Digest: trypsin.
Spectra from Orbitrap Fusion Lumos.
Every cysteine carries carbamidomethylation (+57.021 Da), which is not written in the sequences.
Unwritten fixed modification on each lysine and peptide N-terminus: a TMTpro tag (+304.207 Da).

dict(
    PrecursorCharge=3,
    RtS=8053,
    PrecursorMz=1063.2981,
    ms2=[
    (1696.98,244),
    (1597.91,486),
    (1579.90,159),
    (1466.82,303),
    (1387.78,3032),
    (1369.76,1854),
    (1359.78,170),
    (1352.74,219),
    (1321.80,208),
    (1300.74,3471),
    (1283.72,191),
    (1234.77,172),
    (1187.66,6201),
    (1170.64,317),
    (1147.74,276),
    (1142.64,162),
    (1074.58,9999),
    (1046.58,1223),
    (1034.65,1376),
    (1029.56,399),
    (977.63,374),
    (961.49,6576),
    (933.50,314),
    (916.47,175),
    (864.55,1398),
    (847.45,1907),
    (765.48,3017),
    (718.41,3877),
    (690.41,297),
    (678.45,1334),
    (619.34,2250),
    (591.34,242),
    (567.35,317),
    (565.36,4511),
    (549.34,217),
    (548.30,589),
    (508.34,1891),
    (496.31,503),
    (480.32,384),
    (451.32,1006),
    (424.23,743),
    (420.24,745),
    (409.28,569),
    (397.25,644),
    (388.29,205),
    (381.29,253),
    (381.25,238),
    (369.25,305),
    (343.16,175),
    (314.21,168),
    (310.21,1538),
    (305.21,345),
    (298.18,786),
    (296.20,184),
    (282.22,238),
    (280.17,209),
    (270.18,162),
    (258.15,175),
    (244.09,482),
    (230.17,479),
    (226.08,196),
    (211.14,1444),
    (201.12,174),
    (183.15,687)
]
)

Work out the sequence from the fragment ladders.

Neutral precursor mass: 3186.872 Da, from m/z 1063.2981 at charge 3+.

Reading the y ions from the C-terminus, with water plus a proton (19.018) as the start:
y1 451.32: +432.30 = K(+304.21)
y2 508.34: +57.02 = G
y3 565.36: +57.02 = G
y4 678.45: +113.09 = L/I
y5 765.48: +87.03 = S
y6 864.55: +99.07 = V
y7 977.63: +113.08 = L/I
y8 1034.65: +57.02 = G
y9 1147.74: +113.09 = L/I
y10 1234.77: +87.03 = S
y11 1321.80: +87.03 = S
Subtracting the last y ion from MH+: 1866.08 = an unassigned stretch

Here is the b series, read from the N-terminus and starting from a proton (1.007):
b1 420.24: +419.23 = D with the terminal +304.21
b2 548.30: +128.06 = Q
b3 619.34: +71.04 = A
b4 718.41: +99.07 = V
b5 847.45: +129.04 = E
b6 961.49: +114.04 = N
b7 1074.58: +113.09 = L/I
b8 1187.66: +113.08 = L/I
b9 1300.74: +113.08 = L/I
b10 1387.78: +87.04 = S
b12 1597.91: +210.13 = possibly L/I + P (order not shown)
b13 1696.98: +99.07 = V

The complement of y 1321.80 lies 170.11 from b 1696.98: possibly A + V, or G + L/I (order not shown)

The steps fix DQAVENLLLS(210.13 Da)V(170.11 Da)SSLGLVSLGGK, where a mass stands for residues that they leave open. L = Leu or Ile.

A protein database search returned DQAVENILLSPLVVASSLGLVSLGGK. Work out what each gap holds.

210.13 Da is PL, whose residues add up to 210.137.
170.11 Da is VA, whose residues add up to 170.106.
Whole peptide: calculated 3186.872 Da, measured 3186.872.

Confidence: confident
Annotated peaks: 183.15: int. PL-CO | 201.12: int. LS | 211.14: int. PL | 226.08: int. EN-H2O | 244.09: int. EN | 258.15: int. VAS | 270.18: int. VVA | 280.17: int. LSP-H2O | 296.20: int. LLS-H2O | 298.18: int. LSP | 305.21: tag ion | 310.21: int. PLV | 314.21: int. LLS | 343.16: int. VEN | 397.25: int. SPLV | 409.28: int. PLVV | 420.24: b1 | 451.32: y1 | 480.32: y7-H2O++ | 508.34: y2 | 548.30: b2 | 565.36: y3 | 567.35: int. PLVVAS | 591.34: a3 | 619.34: b3 | 678.45: y4 | 690.41: a4 | 718.41: b4 | 765.48: y5 | 847.45: b5 | 864.55: y6 | 933.50: a6 | 961.49: b6 | 977.63: y7 | 1034.65: y8 | 1046.58: a7 | 1074.58: b7 | 1147.74: y9 | 1170.64: b8-NH3 | 1187.66: b8 | 1234.77: y10 | 1283.72: b9-NH3 | 1300.74: b9 | 1321.80: y11 | 1359.78: a10 | 1369.76: b10-H2O | 1387.78: b10 | 1466.82: b11-H2O | 1579.90: b12-H2O | 1597.91: b12 | 1696.98: b13